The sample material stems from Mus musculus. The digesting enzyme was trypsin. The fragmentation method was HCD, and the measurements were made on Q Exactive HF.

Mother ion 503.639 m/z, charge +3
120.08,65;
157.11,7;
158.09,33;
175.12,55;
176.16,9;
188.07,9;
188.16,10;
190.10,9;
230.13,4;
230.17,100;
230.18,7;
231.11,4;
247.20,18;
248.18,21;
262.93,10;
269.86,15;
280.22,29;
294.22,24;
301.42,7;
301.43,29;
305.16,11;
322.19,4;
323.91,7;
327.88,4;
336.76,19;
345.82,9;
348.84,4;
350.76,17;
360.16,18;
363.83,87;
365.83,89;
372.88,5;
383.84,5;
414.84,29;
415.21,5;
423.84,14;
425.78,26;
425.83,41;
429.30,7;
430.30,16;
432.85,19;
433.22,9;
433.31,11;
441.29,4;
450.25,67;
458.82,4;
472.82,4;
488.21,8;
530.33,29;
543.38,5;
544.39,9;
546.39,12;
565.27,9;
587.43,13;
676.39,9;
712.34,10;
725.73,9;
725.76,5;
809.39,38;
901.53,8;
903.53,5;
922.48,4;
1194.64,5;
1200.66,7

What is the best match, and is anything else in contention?
  (+229.16)-K(+229.16)LPFDQFR (near certain)

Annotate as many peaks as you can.
imm(F) at 120.08; y1-H2O at 157.11; y1-NH3 at 158.09; y1 at 175.12; intact tag at 230.17; b1(2+) at 294.22; y2-NH3 at 305.16; y2 at 322.19; b2(2+) at 350.76; int(PFD) at 360.16; y3-NH3 at 433.22; y3 at 450.25; b4(2+) at 472.82; int(PFDQ) at 488.21; b5(2+) at 530.33; y4 at 565.27; b1 at 587.43; y5 at 712.34; y6 at 809.39; y7 at 922.48

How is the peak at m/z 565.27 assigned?
That peak, m/z 565.27, is y4: the last 4 residues (DQFR), charge 1+.

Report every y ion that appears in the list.
y1, y2, y3, y4, y5, y6 and y7.

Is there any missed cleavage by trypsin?
1 in total, after K1.